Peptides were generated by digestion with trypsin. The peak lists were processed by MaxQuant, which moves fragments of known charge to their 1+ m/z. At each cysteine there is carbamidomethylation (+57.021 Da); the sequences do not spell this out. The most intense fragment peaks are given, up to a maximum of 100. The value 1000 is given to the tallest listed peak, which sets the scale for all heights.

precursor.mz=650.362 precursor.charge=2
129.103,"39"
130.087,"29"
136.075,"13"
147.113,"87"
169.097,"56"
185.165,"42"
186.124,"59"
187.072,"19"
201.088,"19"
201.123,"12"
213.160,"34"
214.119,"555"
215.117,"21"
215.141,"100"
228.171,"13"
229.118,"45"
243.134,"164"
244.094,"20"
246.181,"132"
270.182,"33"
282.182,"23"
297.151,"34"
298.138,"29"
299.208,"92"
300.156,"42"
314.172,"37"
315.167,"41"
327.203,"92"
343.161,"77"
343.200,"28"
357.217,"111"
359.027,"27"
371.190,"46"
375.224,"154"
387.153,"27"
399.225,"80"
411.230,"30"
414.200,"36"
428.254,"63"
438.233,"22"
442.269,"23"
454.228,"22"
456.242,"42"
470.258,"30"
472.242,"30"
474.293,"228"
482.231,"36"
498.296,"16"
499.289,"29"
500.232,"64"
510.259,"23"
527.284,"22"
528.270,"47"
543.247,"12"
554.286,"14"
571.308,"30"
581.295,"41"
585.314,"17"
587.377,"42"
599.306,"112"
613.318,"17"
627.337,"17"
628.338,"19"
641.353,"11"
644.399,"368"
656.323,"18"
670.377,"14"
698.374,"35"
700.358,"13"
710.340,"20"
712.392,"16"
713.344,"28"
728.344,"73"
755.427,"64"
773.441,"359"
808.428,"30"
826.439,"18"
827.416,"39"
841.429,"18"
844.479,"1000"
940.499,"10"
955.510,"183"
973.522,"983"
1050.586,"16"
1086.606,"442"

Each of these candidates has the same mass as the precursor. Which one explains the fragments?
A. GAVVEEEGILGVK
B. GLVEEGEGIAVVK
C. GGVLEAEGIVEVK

C - GGVLEAEGIVEVK. A count of matched b and y ions gives 6 for A, 5 for B and 17 for C.

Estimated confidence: near certain
Ions assigned: 129.103 is y1-H2O, 130.087 is y1-NH3, 147.113 is y1, 185.165 is VL-CO internal, 186.124 is a3, 187.072 is EG internal, 201.088 is EA internal, 201.123 is VE-CO internal, 213.160 is VL internal, 214.119 is b3, 215.141 is LE-CO internal, 228.171 is y2-H2O, 229.118 is VE internal, 243.134 is LE internal, 246.181 is y2, 270.182 is GVL internal, 299.208 is a4, 300.156 is EGI internal, 314.172 is LEA internal, 327.203 is b4, 357.217 is y3-H2O, 371.190 is AEGI internal, 375.224 is y3, 387.153 is EAEG internal, 399.225 is GVLE internal, 428.254 is a5, 438.233 is b5-H2O, 456.242 is b5, 474.293 is y4, 499.289 is a6, 527.284 is b6, 587.377 is y5, 641.353 is p-H2O++, 644.399 is y6, 656.323 is b7, 713.344 is b8, 755.427 is y7-H2O, 773.441 is y7, 808.428 is b9-H2O, 826.439 is b9, 844.479 is y8, 955.510 is y9-H2O, 973.522 is y9, 1086.606 is y10